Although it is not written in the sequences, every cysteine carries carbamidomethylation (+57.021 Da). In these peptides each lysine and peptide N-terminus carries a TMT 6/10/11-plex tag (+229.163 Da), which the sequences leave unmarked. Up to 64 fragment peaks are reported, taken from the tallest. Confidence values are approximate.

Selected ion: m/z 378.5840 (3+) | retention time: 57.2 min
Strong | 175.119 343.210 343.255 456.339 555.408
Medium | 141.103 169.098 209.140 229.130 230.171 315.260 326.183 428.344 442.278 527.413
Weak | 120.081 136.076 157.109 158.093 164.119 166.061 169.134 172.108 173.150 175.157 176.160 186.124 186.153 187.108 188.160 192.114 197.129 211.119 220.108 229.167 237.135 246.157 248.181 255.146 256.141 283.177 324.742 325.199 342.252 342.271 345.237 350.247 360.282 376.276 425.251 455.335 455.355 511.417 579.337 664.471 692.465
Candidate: LIVHVPAR
ID confidence: 99%
Calculated monoisotopic mass: 1132.7284 Da | Precursor error: +1.6 ppm | Backbone bonds with an ion: 7 of 7 | Organism: Mus musculus | Measured neutral mass: 1132.730 Da | Order taken from the database: none
Annotated peaks: y1 = 175.12 | y2 = 246.16 | y3 = 343.21 | y3++ = 172.11 | y4 = 442.28 | y5 = 579.34 | b1 = 343.26 | b2 = 456.34 | b3 = 555.41 | b4 = 692.47 | y1-H2O = 157.11 | y1-NH3 = 158.09 | y2-NH3 = 229.13 | y3-H2O = 325.20 | y3-NH3 = 326.18 | y4-NH3 = 425.25 | a1 = 315.26 | a2 = 428.34 | a3 = 527.41 | a4 = 664.47 | int. PA-CO = 141.10 | int. PA = 169.10 | int. VP-CO = 169.13 | int. VP = 197.13 | int. VH-CO = 209.14 | int. VH = 237.14 | cleaved tag = 230.17

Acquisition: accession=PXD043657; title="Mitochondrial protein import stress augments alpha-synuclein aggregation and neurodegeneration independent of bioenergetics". The sample was sourced from Mus musculus. Sample details: material: spinal cord, Triton X-100 insoluble fraction; extract: 0.5% Triton X-100 insoluble fraction. The proteins underwent trypsin digestion. Acquired on Orbitrap Fusion Lumos.